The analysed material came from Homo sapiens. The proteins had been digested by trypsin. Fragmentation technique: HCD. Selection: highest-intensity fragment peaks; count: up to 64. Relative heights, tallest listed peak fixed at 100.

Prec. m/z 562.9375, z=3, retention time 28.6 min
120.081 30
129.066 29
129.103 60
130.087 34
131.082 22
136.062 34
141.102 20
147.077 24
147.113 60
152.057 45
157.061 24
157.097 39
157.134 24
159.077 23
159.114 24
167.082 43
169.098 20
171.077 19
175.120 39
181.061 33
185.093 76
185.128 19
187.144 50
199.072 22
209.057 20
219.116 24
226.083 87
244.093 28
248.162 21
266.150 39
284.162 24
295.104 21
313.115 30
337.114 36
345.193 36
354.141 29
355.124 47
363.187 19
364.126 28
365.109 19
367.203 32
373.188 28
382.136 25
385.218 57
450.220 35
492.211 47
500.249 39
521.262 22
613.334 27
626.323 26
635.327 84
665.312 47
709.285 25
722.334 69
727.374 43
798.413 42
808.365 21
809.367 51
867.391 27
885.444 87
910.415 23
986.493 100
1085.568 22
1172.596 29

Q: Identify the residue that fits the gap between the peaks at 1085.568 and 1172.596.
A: A difference of 87.028 is observed; it matches serine (S), residue mass 87.032.

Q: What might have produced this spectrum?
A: ENSSPSVTSANLDHTK
Probability: 99%
Other candidates: none

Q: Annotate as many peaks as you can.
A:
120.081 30 ?
129.066 29 ?
129.103 60 y1-18
130.087 34 y1-17
131.082 22 ?
136.062 34 ?
141.102 20 ?
147.077 24 ?
147.113 60 y1
152.057 45 ?
157.061 24 ?
157.097 39 ?
157.134 24 ?
159.077 23 ?
159.114 24 ?
167.082 43 ?
169.098 20 ?
171.077 19 ?
175.120 39 ?
181.061 33 ?
185.093 76 ?
185.128 19 ?
187.144 50 ?
199.072 22 ?
209.057 20 ?
219.116 24 ?
226.083 87 b2-18
244.093 28 b2
248.162 21 y2
266.150 39 PSV-18 internal
284.162 24 PSV internal
295.104 21 ?
313.115 30 b3-18
337.114 36 ?
345.193 36 ?
354.141 29 DHT internal
355.124 47 ?
363.187 19 ?
364.126 28 ?
365.109 19 ?
367.203 32 ?
373.188 28 ?
382.136 25 ?
385.218 57 y3
450.220 35 ?
492.211 47 ?
500.249 39 y4
521.262 22 ?
613.334 27 y5
626.323 26 y12-18^2
635.327 84 y12^2
665.312 47 ?
709.285 25 ?
722.334 69 ?
727.374 43 y6
798.413 42 y7
808.365 21 ?
809.367 51 ?
867.391 27 ?
885.444 87 y8
910.415 23 ?
986.493 100 y9
1085.568 22 y10
1172.596 29 y11